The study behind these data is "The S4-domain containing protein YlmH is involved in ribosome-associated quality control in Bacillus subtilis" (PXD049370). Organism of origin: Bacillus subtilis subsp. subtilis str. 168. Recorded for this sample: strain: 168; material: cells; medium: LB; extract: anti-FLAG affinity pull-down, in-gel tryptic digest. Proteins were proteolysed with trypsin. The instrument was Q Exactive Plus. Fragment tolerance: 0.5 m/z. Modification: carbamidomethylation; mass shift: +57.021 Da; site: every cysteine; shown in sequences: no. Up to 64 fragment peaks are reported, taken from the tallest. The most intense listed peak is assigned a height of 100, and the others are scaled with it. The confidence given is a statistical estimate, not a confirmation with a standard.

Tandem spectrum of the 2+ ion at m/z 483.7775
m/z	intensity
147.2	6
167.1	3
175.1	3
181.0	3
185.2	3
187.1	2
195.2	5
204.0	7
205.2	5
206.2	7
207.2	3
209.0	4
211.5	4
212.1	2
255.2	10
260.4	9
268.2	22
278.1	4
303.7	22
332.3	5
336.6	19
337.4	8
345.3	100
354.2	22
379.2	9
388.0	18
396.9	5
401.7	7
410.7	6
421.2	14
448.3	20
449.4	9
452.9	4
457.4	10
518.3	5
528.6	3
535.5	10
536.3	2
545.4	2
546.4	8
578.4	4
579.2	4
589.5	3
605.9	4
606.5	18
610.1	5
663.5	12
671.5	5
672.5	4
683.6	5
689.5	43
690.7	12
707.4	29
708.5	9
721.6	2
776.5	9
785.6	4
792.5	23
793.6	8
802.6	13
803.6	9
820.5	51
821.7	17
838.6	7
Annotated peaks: {"y1 +K": 147.2, "y2 +I": 260.4, "y5 +NAT": 546.4, "y6 +H": 683.6, "b1 +(+27.99)-R": 185.2, "b3 +VH": 421.2, "b4 +N": 535.5, "b5 +A": 606.5, "b6 +T": 707.4, "b7 +I": 820.5, "y5-H2O": 528.6, "b4-NH3": 518.3, "b5-NH3": 589.5, "b6-H2O": 689.5, "b6-H2O 2+": 345.3, "b7-H2O": 802.6, "b4 iso1": 536.3, "b6-H2O iso1": 690.7, "b6 iso1": 708.5, "b7-H2O iso1": 803.6, "b7 iso1": 821.7}
ID: (+27.99)-RVHNATIK, probability 85%; alternatively other, probability 15%
Elemental formula: C41H71N15O12; Calculated mass: 965.5407 Da; Precursor error: -0.2 ppm; Share of listed intensity explained: 52%; Protein: Small ribosomal subunit protein bS20 (rpsT, P21477); Precursor neutral mass: 965.540 Da